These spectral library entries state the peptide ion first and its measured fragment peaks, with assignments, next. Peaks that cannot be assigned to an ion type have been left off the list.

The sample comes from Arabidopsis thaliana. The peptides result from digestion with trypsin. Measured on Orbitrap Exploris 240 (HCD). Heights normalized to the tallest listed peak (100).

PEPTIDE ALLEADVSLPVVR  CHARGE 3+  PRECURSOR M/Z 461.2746
m/z 157.134 I 43 = a_2
m/z 169.134 I 21 = internal PV-CO
m/z 175.119 I 22 = y_1
m/z 185.129 I 27 = b_2
m/z 197.130 I 15 = internal PV
m/z 215.140 I 7 = internal LE-CO
m/z 235.659 I 57 = y_4²⁺
m/z 243.135 I 15 = internal LE
m/z 257.161 I 8 = y_2-NH3
m/z 274.190 I 12 = y_2
m/z 298.214 I 9 = b_3
m/z 314.171 I 7 = internal LEA
m/z 373.257 I 14 = y_3
m/z 429.198 I 9 = internal LEAD
m/z 453.284 I 8 = y_4-NH3
m/z 470.309 I 100 = y_4
m/z 583.400 I 8 = y_5
m/z 670.428 I 12 = y_6
Confidence: 0.99